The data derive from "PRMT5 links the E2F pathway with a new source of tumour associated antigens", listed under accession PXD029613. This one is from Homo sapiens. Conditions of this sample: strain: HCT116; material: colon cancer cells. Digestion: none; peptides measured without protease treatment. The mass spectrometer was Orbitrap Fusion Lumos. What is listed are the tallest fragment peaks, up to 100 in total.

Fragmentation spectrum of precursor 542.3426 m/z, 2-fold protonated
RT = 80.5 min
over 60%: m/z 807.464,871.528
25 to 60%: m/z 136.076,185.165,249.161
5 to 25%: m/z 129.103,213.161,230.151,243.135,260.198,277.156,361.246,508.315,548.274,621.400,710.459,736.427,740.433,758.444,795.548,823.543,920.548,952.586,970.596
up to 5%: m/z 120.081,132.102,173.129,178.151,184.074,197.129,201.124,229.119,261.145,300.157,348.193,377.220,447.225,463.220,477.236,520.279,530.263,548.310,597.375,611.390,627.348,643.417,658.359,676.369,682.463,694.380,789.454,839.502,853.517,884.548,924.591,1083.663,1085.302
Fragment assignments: {"y1": 132.10, "y2": 261.15, "y5": 643.42, "y6": 758.44, "y7": 871.53, "y8": 970.60, "b2": 213.16, "b5": 597.38, "b6": 710.46, "b7": 823.54, "b8": 952.59, "y2-H2O": 243.14, "y6-H2O": 740.43, "y7-H2O": 853.52, "a2": 185.17, "a6": 682.46, "a7": 795.55, "a8": 924.59, "LD-CO internal": 201.12, "LD internal": 229.12}
Peptide: IVLDRLIEL, probability 0.99
Molecular formula: C50H90N12O14
Error: +0.6 ppm
Explained intensity: 47%
Backbone bonds with an ion: 8 of 8
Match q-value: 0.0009
Neutral mass: 1082.671 Da
Order not fixed by the main ion series: none
Likely co-fragmented peptide: YLADIFTKL, charge 2, m/z 542.31; its peaks: y2 260.20, b2 277.16, b3 348.19, y3 361.25, b4 463.22, y4 508.32, y5 621.40, y6 736.43, y7 807.46, y8 920.55